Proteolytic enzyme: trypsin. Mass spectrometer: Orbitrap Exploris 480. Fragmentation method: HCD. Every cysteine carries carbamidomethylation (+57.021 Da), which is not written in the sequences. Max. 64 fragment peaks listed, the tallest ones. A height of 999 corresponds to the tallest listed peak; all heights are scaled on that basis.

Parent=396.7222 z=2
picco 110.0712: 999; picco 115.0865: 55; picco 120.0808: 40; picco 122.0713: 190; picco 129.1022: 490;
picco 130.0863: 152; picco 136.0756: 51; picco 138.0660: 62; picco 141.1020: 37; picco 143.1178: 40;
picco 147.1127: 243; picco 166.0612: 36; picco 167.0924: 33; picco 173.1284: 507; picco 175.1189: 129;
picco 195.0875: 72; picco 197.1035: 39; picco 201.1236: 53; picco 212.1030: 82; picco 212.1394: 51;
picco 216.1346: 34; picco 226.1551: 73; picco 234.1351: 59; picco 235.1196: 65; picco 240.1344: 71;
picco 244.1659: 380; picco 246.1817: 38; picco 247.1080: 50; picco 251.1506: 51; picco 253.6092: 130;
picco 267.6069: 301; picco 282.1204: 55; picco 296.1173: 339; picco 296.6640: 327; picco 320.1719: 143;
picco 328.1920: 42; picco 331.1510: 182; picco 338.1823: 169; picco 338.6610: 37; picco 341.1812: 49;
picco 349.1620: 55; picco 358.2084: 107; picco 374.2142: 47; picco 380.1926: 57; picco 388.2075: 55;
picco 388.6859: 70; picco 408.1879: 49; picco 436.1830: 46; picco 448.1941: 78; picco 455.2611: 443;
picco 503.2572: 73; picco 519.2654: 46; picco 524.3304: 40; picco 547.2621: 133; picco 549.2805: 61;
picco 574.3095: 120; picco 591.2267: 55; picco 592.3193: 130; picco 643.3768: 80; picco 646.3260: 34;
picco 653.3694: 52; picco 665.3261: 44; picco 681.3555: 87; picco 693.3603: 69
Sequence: SIHPNPK
How sure: high, 98%
Modified residues: none
Molecular formula: C35H57N11O10
Theoretical neutral mass: 791.4290 Da
Precursor mass error: +1.1 ppm
Bond coverage: 5 of 6
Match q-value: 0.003
Residues the ladder does not order: S1-I2
Labelled peaks: {"imm H": 110.0712, "a2": 173.1284, "y1-H2O": 129.1022, "y4": 455.2611, "y2": 244.1659, "y5++": 296.6640, "y1": 147.1127, "b3": 338.1823, "y1-NH3": 130.0863, "b3-H2O": 320.1719, "y5": 592.3193, "y3": 358.2084, "int PN": 212.1030, "y2-H2O": 226.1551, "int HP": 235.1196, "b5": 549.2805, "prec-NH3++": 388.2075, "int HPN": 349.1620, "b2": 201.1236, "int IH": 251.1506, "y3-NH3": 341.1812, "b6": 646.3260}